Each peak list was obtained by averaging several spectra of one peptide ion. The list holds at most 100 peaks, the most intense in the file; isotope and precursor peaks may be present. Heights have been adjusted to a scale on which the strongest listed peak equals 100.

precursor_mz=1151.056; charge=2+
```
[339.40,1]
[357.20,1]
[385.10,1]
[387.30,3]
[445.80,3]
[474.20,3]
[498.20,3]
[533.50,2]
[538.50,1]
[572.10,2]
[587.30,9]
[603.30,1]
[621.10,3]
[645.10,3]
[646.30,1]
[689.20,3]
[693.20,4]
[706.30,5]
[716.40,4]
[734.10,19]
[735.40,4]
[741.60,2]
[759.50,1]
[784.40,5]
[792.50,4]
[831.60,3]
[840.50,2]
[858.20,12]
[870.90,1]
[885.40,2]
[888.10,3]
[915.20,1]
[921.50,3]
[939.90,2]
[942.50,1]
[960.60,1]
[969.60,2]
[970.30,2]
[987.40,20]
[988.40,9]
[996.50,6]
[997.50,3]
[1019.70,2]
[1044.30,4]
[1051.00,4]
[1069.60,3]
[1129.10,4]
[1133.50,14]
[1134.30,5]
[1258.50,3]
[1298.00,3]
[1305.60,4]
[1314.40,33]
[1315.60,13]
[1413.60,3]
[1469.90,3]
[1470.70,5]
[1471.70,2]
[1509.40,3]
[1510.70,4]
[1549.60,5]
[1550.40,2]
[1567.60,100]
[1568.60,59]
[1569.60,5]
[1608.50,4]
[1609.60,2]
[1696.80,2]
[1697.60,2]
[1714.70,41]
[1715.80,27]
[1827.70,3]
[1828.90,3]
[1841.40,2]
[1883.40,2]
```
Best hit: AEC(cam)LIFPGVGNFGFVC(cam)DSLAK (confidence 99%)
Modified residues: carbamidomethylation on C3 and carbamidomethylation on C16
Chemical formula: C104H157N25O30S2
Explained intensity: 79%
Assigned peaks: 693.20 y6 | 792.50 y7 | 996.50 y9 | 1314.40 y12 | 1413.60 y13 | 1470.70 y14 | 1567.60 y15 | 784.40 y15++ | 1714.70 y16 | 858.20 y16++ | 1827.70 y17 | 1051.00 y19++ | 474.20 b4 | 587.30 b5 | 734.10 b6 | 987.40 b9 | 1044.30 b10 | 1305.60 b12 | 1608.50 b15 | 1549.60 y15-H2O | 1696.80 y16-H2O | 716.40 b6-H2O | 706.30 a6 | 988.40 b9 13C | 997.50 y9 13C | 1315.60 y12 13C | 1471.70 y14 13C | 1550.40 y15-H2O 13C | 1568.60 y15 13C | 1609.60 b15 13C | 1715.80 y16 13C

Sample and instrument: The specimen is from Schizosaccharomyces pombe. The technique used to fragment the peptides was CID. Expect fragment mass errors of up to 0.5 m/z.